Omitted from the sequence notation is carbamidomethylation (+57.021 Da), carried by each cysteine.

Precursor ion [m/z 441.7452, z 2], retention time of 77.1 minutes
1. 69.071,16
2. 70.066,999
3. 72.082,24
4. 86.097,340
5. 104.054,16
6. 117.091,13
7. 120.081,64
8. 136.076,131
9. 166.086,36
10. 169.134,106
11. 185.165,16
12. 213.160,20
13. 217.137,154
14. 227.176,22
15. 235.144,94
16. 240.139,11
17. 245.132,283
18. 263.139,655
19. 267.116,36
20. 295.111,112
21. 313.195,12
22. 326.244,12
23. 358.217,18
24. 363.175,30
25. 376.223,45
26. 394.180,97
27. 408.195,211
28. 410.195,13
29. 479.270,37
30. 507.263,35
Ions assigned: 166.086 y1 +F | 263.139 y2 +P | 376.223 y3 +I | 245.132 b2 +IM | 408.195 b3 +Y | 507.263 b4 +V | 217.137 a2 | 479.270 a4 | 185.165 internal-VI-CO | 213.160 internal-VI | 267.116 internal-MY-CO | 295.111 internal-MY | 394.180 internal-MYV | 70.066 imm(P) | 72.082 imm(V) | 86.097 imm(L/I) | 104.054 imm(M) | 120.081 imm(F) | 136.076 imm(Y)
First choice: IMYVIPF - good
Molecular formula: C45H67N7O9S
Calculated mass: 881.4721 Da
Peptide ends: one end was not made by the enzyme
Residues whose order the peaks leave open: I1-M2

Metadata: Protease for the digest: trypsin. The fragmentation method was HCD.